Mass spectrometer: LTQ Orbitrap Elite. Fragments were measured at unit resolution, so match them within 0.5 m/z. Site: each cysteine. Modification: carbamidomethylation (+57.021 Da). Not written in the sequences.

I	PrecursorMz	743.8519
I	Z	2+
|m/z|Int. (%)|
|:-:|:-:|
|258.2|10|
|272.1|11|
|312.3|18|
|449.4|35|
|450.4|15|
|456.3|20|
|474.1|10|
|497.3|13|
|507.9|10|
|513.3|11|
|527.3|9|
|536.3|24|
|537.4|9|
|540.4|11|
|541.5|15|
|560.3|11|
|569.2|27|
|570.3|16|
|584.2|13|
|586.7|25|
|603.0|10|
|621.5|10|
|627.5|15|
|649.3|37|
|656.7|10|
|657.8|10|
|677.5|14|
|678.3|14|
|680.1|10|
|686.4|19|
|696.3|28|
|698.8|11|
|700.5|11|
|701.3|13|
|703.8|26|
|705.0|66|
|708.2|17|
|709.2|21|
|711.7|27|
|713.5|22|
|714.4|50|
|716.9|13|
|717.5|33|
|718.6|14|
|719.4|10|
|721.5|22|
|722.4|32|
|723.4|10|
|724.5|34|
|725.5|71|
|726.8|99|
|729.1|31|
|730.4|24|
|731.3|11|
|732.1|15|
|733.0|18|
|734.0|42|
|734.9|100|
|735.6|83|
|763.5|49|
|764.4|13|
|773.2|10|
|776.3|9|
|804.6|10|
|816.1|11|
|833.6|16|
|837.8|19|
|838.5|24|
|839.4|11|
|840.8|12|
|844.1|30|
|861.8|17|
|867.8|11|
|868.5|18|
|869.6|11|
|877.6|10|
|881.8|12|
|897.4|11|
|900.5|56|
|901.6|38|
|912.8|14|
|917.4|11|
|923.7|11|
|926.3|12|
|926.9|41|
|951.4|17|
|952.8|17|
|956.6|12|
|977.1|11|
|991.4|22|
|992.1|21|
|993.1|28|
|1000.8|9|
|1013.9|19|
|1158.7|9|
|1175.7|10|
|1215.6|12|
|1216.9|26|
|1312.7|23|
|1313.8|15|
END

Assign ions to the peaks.
312.3 = y2 +HR | 449.4 = y3 +H | 536.3 = y4 +S | 649.3 = y5 +L | 763.5 = y6 +N | 900.5 = y7 +H | 474.1 = b5 | 724.5 = b7 +LH | 838.5 = b8 +N | 951.4 = b9 +L | 1175.7 = b11 +SH | 1312.7 = b12 +H | 456.3 = b5-H2O | 569.2 = b6-H2O | 734.9 = prec-H2O²⁺ | 537.4 = y4+i | 764.4 = y6+i | 839.4 = b8+i | 901.6 = y7+i | 1313.8 = b12+i

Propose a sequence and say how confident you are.
(-nh3)-CTAGTLHNLSHHR [confident, 99%]

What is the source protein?
Catenin beta-1 (Ctnnb1, Q02248), residues 213 to 225.

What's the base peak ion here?
The ion prec-H2O²⁺ gives the peak at m/z 734.9; it corresponds to the whole peptide after loss of water.

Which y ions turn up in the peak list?
y2, y3, y4, y5, y6 and y7.

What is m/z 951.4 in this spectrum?
The peak at m/z 951.4 is b9: the first 9 residues (CTAGTLHNL), charge 1+.